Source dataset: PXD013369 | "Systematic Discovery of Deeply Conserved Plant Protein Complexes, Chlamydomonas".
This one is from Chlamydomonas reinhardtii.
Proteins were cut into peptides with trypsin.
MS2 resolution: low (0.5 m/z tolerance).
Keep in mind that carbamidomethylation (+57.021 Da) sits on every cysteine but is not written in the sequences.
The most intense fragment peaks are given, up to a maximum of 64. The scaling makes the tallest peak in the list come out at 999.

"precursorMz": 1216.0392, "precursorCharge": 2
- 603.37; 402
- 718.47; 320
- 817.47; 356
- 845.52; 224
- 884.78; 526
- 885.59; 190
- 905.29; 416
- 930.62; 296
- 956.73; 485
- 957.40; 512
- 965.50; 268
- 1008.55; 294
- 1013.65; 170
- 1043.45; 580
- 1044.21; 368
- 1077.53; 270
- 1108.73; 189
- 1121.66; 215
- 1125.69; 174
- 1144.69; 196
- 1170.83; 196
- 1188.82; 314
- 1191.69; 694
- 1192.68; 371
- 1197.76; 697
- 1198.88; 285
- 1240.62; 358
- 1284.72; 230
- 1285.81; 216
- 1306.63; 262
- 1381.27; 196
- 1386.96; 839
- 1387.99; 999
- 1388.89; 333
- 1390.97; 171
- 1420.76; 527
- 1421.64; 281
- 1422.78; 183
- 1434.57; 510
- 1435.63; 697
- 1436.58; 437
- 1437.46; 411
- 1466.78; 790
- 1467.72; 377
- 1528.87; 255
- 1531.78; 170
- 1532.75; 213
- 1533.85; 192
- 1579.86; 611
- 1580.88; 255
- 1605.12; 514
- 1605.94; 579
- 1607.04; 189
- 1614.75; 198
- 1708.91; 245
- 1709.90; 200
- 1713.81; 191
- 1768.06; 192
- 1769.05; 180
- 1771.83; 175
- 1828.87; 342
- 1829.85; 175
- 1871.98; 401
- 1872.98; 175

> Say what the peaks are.
603.37 [y4], 718.47 [y5 +D], 817.47 [y6 +V], 930.62 [y7 +I], 1077.53 [y8 +F], 1191.69 [y9 +N], 1306.63 [y10 +D], 1466.78 [y11 +C], 1579.86 [y12 +I], 1708.91 [y13 +E], 1871.98 [y14 +Y], 1108.73 [y18++], 965.50 [b9], 1125.69 [b10 +C], 1240.62 [b11 +D], 1614.75 [b14 +NFI], 1713.81 [b15 +V], 1828.87 [b16 +D], 1013.65 [y16-H2O++], 1192.68 [y9 M+1], 1467.72 [y11 M+1], 1580.88 [y12 M+1], 1709.90 [y13 M+1], 1829.85 [b16 M+1], 1872.98 [y14 M+1]

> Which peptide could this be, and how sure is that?
SKGDGDYEICDNFIVDEWLR
ID confidence: 99%
Next best: none close

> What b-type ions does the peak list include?
b9, b10, b11, b14, b15 and b16.